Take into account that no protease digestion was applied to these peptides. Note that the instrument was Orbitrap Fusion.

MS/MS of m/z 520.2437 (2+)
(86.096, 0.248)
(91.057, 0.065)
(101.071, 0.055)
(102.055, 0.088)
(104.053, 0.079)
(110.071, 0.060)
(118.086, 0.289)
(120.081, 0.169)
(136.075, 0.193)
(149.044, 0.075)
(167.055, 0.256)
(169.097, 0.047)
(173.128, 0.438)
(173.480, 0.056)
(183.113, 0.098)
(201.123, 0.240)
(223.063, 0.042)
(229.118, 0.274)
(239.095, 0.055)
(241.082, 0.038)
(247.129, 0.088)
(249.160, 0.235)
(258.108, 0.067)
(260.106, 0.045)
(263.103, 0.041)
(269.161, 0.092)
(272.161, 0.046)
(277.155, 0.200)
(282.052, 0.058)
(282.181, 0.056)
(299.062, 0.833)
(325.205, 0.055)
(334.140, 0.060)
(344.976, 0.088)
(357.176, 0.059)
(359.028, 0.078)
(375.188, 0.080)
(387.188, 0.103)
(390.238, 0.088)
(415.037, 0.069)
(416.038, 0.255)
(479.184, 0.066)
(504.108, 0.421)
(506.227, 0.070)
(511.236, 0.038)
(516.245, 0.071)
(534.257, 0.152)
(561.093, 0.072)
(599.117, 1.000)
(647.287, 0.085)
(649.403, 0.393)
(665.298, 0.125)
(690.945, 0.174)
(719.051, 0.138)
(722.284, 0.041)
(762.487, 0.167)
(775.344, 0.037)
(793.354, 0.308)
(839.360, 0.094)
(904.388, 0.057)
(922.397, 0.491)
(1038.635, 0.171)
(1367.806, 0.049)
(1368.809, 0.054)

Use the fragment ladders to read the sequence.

Converting the precursor at m/z 520.2437 (2+) to neutral mass gives 1038.473 Da.

The y-ion series, read from the C-terminus, with a start of 19.018 (water plus a proton):
y1 118.086: +99.068 = V
y2 247.129: +129.043 = E
y3 375.188: +128.059 = Q
y4 506.227: +131.039 = M
y? 839.360: +333.133 = a gap that could be F + W, or M(+15.99) + W
Mass difference, last y ion to MH+: 200.12 = a gap that could be L/I + S, or T + V

The b ladder begins at 1.007 (a proton) and is read from the N-terminus:
b2 201.123: +200.116 = a gap that could be L/I + S, or T + V
b3 272.161: +71.038 = A
b4 387.188: +115.027 = D
b5 534.257: +147.069 = F
b6 665.298: +131.041 = M
b7 793.354: +128.056 = Q
b8 922.397: +129.043 = E
What remains between the final b ion and the whole peptide (MH+, less water)? 99.07 = V

What the steps support is <gap 200.116>ADFMQEV; they leave the rest open.

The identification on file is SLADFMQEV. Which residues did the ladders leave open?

200.116: SL, 200.116 by calculation
Total: 1038.469 Da calculated, 1038.473 Da from the precursor.

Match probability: 99%
Identified fragments: 922.397 -> b8; 173.128 -> a2; 793.354 -> b7; 118.086 -> y1; 229.118 -> y2-H2O; 86.096 -> immonium L/I; 201.123 -> b2; 120.081 -> immonium F; 534.257 -> b5; 665.298 -> b6; 387.188 -> b4; 183.113 -> b2-H2O; 839.360 -> y7; 102.055 -> immonium E; 247.129 -> y2; 647.287 -> b6-H2O; 375.188 -> y3; 104.053 -> immonium M; 516.245 -> b5-H2O; 506.227 -> y4; 334.140 -> int. ADF; 357.176 -> y3-H2O; 904.388 -> b8-H2O; 101.071 -> immonium Q; 272.161 -> b3; 511.236 -> prec-H2O++; 775.344 -> b7-H2O